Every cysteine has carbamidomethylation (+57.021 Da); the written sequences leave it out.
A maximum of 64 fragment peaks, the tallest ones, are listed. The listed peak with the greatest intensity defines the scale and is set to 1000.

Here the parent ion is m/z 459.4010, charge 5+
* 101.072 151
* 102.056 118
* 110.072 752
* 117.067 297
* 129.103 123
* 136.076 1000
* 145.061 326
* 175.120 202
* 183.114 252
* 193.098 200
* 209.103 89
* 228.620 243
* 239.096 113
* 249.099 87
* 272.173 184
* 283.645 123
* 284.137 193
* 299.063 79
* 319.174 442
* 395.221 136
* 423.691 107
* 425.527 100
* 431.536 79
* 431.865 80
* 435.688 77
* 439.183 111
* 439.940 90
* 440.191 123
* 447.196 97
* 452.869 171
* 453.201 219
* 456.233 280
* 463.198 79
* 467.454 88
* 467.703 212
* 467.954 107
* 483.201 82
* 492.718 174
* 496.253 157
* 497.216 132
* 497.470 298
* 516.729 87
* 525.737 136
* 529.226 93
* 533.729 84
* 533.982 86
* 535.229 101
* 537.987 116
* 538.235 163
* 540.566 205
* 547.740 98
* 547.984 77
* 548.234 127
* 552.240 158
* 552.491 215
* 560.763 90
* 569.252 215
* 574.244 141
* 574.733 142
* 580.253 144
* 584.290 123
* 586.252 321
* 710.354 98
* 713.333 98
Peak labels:
175.120,y1 +R
319.174,y3 +GS
456.233,y4 +H
228.620,y4²⁺
584.290,y5 +Q
713.333,y6 +E
525.737,y9²⁺ +SSY
569.252,y10²⁺ +S
425.527,y11³⁺ +H
540.566,y16³⁺
586.252,y17³⁺ +H
145.061,b2 +SG
283.645,y5-H2O²⁺
284.137,y5-NH3²⁺
516.729,y9-H2O²⁺
117.067,a2
101.072,imm Q
102.056,imm E
110.072,imm H
136.076,imm Y
Suggested sequence: SGYTQHGSGSGHSSSYEQHGSR (prob. 99%)
Modified residues: none | Theoretical neutral mass: 2291.9540 Da | Precursor error: +6.4 ppm | From protein: Hornerin (HRNR, Q86YZ3) | Precursor neutral mass: 2291.969 Da

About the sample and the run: In terms of species, the sample is from Homo sapiens. The sample: material: colorectal tissue, microdissected cells (FFPE); clinical group: cancer. Fragmentation = HCD.